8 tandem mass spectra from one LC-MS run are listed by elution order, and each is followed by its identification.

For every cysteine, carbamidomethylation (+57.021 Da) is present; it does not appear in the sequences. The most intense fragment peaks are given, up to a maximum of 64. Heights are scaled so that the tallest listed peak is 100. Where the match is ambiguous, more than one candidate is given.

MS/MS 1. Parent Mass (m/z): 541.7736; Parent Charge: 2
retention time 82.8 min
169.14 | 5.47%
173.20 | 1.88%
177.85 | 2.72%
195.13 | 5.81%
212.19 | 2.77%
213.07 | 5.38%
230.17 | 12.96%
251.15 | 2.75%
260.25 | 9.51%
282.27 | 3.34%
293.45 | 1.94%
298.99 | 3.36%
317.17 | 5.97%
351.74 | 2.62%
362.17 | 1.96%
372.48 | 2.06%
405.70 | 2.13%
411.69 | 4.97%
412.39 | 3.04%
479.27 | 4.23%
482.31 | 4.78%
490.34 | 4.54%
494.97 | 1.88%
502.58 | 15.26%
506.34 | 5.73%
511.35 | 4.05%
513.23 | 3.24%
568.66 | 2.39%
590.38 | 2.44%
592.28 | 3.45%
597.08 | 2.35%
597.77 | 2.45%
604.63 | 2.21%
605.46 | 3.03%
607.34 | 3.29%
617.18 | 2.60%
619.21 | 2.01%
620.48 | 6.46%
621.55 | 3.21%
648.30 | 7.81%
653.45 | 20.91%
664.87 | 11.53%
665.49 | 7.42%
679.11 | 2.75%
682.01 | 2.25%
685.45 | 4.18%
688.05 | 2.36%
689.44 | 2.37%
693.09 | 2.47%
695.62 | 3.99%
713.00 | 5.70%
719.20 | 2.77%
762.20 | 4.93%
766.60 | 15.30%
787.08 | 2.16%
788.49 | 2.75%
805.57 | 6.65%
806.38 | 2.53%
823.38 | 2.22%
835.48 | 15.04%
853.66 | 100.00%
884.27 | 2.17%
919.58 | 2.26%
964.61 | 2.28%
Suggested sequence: TQSIYDDLK
Est. probability: 99%
Stretches of unproven order: T1-Q2, L8-K9
Peak assignments: y7 853.66 | y5 653.45 | y6 766.60 | y7-18 835.48 | b2 230.17 | y2 260.25 | b3 317.17 | b2-17 213.07 | y4 490.34 | b2-18 212.19 | y8-17 964.61 | b8-17 919.58 | b7 823.38

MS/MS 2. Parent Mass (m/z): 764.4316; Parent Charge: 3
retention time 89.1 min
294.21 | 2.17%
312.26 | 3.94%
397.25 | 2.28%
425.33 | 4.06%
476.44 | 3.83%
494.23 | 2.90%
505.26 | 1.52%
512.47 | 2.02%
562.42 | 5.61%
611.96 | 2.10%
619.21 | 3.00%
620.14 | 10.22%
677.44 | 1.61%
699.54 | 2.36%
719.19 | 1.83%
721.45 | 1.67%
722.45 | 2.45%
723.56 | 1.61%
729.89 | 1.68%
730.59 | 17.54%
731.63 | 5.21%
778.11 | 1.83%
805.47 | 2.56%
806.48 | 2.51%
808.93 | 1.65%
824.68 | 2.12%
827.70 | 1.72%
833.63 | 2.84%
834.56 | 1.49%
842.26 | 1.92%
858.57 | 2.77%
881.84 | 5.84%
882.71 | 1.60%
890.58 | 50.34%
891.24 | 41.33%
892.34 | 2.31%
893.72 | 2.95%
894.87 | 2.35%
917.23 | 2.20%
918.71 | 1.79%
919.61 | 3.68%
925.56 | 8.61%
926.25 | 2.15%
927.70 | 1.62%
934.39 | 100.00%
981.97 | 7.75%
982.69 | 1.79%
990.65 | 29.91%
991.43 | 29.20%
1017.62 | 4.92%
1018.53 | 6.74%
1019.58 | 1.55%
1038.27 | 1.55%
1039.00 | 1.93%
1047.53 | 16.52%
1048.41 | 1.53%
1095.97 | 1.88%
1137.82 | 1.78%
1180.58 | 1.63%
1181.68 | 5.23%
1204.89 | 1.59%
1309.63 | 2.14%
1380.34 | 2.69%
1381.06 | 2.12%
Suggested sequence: TPILSPQRPLTTQQPQSGTLK
Est. probability: 99%
Stretches of unproven order: T1-P2, P6-R8, P9-Q13, P15-K21
Peak assignments: y17^2 934.39 | y16^2 890.58 | b9 or y18^2 990.65 | y7 730.59 | y19^2 1047.53 | y7 iso1 731.63 | b4 425.33 | b3 312.26 | b8 893.72 | y8 858.57 | b3-18 294.21 | b5 512.47

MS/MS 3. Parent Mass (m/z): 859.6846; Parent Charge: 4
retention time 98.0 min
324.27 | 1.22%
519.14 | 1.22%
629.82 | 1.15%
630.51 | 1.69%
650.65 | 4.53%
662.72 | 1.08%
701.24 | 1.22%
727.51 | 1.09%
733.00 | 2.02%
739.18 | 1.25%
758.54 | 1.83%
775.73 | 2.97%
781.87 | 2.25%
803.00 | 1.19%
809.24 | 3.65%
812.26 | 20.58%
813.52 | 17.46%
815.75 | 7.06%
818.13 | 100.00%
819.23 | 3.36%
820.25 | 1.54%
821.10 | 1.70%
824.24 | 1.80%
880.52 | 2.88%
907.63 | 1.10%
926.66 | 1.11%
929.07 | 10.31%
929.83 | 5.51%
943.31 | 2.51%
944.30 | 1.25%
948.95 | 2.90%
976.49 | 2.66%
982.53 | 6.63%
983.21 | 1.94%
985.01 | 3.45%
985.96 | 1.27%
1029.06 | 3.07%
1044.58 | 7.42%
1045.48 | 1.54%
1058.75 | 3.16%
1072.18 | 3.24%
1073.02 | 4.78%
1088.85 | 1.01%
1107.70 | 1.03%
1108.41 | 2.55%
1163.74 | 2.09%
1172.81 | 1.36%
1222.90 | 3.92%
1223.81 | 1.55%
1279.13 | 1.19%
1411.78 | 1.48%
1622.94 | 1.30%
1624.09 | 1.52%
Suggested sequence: APHWTSAQLTEASAQPHPPEIKDQGGAGEGLVR
Est. probability: 99%
Stretches of unproven order: A1-H3, S6-A12, S13-Q15, P18-E20, I21-K22, D23-Q24, G25-R33
Peak assignments: y16^2 812.26 | y18^2 929.07 | y30^3 1044.58 | y9 815.75 | y29^3 982.53 | y13^2 650.65 | y21^2 1072.18 | y11 1058.75 | y28^3 948.95 | y17^2 880.52

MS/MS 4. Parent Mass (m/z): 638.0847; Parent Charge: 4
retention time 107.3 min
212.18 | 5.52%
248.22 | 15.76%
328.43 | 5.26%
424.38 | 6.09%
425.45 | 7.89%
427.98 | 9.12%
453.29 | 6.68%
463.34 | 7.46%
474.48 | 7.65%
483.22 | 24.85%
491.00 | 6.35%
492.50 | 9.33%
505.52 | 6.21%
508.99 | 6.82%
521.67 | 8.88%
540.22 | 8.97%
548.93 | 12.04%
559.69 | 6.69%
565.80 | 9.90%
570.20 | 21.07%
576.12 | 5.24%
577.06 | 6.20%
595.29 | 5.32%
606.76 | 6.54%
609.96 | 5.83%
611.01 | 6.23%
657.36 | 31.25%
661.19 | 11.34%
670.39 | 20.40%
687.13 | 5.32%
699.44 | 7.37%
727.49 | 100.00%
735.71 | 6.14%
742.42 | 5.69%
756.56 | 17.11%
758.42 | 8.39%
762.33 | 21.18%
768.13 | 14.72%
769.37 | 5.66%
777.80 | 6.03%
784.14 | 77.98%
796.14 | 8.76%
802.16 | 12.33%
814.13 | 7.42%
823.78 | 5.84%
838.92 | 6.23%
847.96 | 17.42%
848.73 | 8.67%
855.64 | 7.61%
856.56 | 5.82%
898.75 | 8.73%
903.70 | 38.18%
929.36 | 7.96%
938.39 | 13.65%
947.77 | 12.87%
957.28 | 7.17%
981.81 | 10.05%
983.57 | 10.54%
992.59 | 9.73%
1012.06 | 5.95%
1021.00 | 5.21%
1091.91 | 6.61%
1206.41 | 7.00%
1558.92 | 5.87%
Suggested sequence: KLGGDVSPTQIDVSQFGSLKEDTK
Est. probability: 90%
Stretches of unproven order: K1-S7, D12-S14, Q15-D22, T23-K24
Peak assignments: y13^2 727.49 | y14^2 784.14 | b7 657.36 | y15^2 847.96 | y2 248.22 | b22^3 768.13 | b11^2 548.93 | b10 983.57 | y15^3 565.80 | b10^2 492.50 | y16^2 898.75 | b9 855.64 | b14^2 699.44 | b5-18 453.29 | y10^2 577.06

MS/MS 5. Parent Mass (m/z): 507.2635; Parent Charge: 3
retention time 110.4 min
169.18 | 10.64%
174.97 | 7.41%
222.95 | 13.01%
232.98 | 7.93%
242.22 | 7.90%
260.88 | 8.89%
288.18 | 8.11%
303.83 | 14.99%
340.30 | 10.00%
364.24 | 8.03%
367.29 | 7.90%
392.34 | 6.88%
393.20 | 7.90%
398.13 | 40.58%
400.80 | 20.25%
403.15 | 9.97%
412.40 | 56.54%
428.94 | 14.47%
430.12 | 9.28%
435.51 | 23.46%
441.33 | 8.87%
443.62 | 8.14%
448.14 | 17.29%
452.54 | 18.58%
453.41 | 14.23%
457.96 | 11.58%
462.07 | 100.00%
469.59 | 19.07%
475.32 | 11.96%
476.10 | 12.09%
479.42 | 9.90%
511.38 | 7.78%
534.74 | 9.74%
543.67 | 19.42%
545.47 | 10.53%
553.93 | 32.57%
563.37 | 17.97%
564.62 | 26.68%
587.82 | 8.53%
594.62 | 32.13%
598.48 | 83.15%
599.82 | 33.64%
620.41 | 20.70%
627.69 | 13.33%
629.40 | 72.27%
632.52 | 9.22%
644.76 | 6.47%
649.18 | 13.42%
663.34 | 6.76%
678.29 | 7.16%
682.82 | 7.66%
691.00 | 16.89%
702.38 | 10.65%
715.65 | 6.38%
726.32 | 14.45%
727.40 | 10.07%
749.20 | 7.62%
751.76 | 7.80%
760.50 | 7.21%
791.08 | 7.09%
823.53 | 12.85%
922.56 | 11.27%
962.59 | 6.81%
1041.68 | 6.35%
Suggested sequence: WVHSSEPVYFLR
Est. probability: 95%
Stretches of unproven order: W1-E6, L11-R12
Peak assignments: b8^2 462.07 | y4 598.48 | b7^2 412.40 | y6^2 398.13 | y3 435.51 | b9^2 543.67 | b6 726.32 | b7 823.53 | b8 922.56 | y2 288.18

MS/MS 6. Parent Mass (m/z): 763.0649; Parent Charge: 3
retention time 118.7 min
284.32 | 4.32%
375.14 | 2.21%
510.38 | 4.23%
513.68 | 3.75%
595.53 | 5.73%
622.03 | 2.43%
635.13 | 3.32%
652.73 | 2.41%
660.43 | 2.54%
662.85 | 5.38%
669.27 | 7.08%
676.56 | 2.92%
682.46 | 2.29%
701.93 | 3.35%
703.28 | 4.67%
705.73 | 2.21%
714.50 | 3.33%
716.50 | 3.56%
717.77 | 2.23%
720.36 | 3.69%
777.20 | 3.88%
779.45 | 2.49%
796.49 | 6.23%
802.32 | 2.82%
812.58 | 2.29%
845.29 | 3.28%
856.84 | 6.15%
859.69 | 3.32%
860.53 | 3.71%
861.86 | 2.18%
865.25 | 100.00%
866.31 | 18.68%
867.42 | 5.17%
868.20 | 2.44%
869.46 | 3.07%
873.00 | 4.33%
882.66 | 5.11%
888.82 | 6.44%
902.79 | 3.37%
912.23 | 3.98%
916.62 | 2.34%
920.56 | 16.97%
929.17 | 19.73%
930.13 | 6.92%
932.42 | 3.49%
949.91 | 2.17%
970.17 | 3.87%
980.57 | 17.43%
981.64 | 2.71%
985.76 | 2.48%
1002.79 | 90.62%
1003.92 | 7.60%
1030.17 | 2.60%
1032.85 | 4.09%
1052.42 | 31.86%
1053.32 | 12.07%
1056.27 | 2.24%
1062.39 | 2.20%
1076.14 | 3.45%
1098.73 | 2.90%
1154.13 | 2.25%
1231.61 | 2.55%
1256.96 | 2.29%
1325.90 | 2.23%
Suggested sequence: ALVFQPVTELKEQTDFEHR
Est. probability: 99%
Stretches of unproven order: A1-L2, P6-T8, K11-E12, Q13-T14, D15-R19
Peak assignments: y14^2 865.25 | y16^2 1002.79 | y17^2 1052.42 | y15^2 929.17 | y9^2 595.53 | y5 703.28 | b3 284.32 | y11^2 716.50 | y7 932.42 | b10 1098.73 | b9 985.76

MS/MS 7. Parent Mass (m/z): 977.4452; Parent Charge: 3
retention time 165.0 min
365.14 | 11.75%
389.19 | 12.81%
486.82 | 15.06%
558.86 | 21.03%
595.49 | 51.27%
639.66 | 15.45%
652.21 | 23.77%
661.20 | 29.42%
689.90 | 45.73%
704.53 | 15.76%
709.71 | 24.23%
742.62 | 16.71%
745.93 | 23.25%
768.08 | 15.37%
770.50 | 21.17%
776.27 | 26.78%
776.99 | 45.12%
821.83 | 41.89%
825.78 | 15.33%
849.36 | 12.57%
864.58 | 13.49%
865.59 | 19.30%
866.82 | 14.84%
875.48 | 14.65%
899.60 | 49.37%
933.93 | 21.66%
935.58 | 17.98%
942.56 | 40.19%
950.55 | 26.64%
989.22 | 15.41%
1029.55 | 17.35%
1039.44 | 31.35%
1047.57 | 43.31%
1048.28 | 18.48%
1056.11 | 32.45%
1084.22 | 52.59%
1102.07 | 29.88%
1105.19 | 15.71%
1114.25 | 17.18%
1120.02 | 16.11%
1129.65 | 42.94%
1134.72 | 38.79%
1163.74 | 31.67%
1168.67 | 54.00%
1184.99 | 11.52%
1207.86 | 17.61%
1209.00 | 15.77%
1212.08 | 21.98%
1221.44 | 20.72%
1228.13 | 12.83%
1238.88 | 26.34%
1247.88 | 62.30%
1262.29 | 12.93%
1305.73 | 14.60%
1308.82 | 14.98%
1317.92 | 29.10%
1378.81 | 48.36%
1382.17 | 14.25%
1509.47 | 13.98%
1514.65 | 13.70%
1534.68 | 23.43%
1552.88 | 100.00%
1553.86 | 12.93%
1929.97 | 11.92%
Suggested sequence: MVCDVVSRMEDTEPFSPELLSAMMR
Est. probability: 99%
Stretches of unproven order: M1-V5, S7-E10, D11-E13, M23-R25
Peak assignments: b13 1552.88 | b22^2 1247.88 | b20^2 1168.67 | y5 595.49 | y12 or b24^2 1378.81 | y12^2 689.90 | b13^2 776.99 | y9 1047.57 | y7 821.83 | b16^2 942.56 | y10 1134.72 | y20^2 1163.74 | y20^3 776.27 | y8 950.55 | b22-18^2 1238.88 | b13-18 1534.68 | b21^2 1212.08 | b10 1207.86 | y19^2 1114.25 | b10 iso1 1209.00 | b6 704.53 | y19-18^2 1105.19 | b13-18^2 768.08 | b14^2 825.78 | b11-17 1305.73 | b13 iso1 1553.86

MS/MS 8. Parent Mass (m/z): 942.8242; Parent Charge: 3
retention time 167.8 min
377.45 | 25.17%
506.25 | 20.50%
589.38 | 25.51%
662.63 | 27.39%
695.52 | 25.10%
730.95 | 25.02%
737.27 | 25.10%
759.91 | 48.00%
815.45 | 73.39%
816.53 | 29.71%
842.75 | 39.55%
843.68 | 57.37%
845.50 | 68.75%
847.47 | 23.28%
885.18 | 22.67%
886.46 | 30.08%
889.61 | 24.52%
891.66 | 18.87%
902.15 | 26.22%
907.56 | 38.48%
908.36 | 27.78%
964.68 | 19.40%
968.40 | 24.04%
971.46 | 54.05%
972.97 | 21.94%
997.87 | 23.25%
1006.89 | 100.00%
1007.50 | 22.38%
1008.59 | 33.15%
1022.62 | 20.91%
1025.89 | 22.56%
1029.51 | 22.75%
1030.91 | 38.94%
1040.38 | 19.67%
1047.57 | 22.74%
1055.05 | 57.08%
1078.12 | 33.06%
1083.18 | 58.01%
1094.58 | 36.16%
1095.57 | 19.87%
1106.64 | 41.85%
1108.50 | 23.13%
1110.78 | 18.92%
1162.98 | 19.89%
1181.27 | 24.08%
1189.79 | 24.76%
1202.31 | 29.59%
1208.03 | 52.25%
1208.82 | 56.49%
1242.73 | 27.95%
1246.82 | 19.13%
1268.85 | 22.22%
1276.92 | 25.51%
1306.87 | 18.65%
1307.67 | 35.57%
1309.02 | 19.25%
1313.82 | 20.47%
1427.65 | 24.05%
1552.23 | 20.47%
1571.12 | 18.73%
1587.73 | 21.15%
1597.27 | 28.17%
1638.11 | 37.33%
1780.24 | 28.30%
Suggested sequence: AAPYWIIAPQNLVLSPEEDGTLICR
Est. probability: 90%
Stretches of unproven order: A1-W5, P9-V13, L14-S15, P16-G20, T21-I23, C24-R25
Peak assignments: y18^2 1006.89 | b7 815.45 | b20^2 1083.18 | y17^2 971.46 | b15 1638.11 | b10-17 1094.58 | b8 886.46 | b7 iso1 816.53 | b5 589.38 | y12^2 695.52 | b22-18^2 1181.27 | b10-17 iso1 1095.57 | b23^2 1246.82 | y20-18^2 1110.78

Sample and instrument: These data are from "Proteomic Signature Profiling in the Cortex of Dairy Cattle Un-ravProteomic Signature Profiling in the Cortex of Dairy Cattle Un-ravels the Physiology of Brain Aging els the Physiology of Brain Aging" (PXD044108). Species sampled: Bos taurus. Experimental condition: material: brain cortex; health: healthy; treatment: aged (16-24 years). Enzyme: trypsin. Setup: LTQ Orbitrap, CID. Expect fragment mass errors of up to 0.5 m/z.